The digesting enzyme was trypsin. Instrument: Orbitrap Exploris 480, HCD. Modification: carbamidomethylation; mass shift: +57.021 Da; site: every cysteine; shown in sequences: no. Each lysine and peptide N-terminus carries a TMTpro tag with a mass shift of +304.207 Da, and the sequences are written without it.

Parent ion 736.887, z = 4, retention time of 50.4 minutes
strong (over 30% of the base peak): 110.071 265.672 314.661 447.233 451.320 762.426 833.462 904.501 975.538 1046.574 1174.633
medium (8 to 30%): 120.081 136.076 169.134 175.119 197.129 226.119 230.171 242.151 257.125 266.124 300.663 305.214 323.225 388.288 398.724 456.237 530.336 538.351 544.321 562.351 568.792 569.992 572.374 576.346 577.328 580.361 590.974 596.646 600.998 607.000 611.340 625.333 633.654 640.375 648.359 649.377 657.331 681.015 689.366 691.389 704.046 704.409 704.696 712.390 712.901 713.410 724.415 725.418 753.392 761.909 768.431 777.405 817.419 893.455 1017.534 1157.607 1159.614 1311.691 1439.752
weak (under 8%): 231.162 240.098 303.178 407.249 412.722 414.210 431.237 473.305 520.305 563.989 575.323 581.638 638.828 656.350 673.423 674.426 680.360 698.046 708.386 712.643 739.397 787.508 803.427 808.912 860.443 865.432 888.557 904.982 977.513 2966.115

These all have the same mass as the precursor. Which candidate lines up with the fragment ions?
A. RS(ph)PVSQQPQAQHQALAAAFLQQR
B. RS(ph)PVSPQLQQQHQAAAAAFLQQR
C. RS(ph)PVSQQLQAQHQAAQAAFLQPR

B, that is, RS(ph)PVSPQLQQQHQAAAAAFLQQR.

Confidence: confident
Labelled peaks: 110.07 (imm. H); 120.08 (imm. F); 169.13 (internal PV-CO); 175.12 (y1); 197.13 (internal PV); 226.12 (internal PQ); 231.16 (b1++); 242.15 (internal QL); 257.13 (internal QQ); 265.67 (b2-H3PO4++); 266.12 (internal QH); 303.18 (y2); 305.21 (whole tag); 314.66 (b2++); 407.25 (b5-H3PO4++); 412.72 (b4++); 414.21 (y3-NH3); 431.24 (y3); 447.23 (b5-H2O++); 456.24 (b5++); 530.34 (b2-H3PO4); 544.32 (y4); 568.79 (b7++); 576.35 (b8-H3PO4++); 590.97 (b12+++); 625.33 (b8++); 633.65 (b13+++); 640.38 (b9-H3PO4++); 656.35 (y12++); 657.33 (b14+++); 680.36 (b9-H2O++); 681.02 (b15+++); 689.37 (b9++); 691.39 (y5); 704.41 (b10-H3PO4++); 704.70 (b16+++); 712.39 (precursor-H3PO4++++); 712.64 (precursor-H3PO4++++ isotope); 753.39 (b10++); 762.43 (y6); 768.43 (b11-H3PO4++); 808.91 (b11-NH3++); 817.42 (b11++); 833.46 (y7); 893.46 (b5-H2O); 904.50 (y8); 904.98 (y16++); 975.54 (y9); 1017.53 (y18++); 1046.57 (y10); 1157.61 (y11-NH3); 1174.63 (y11); 1311.69 (y12); 1439.75 (y13)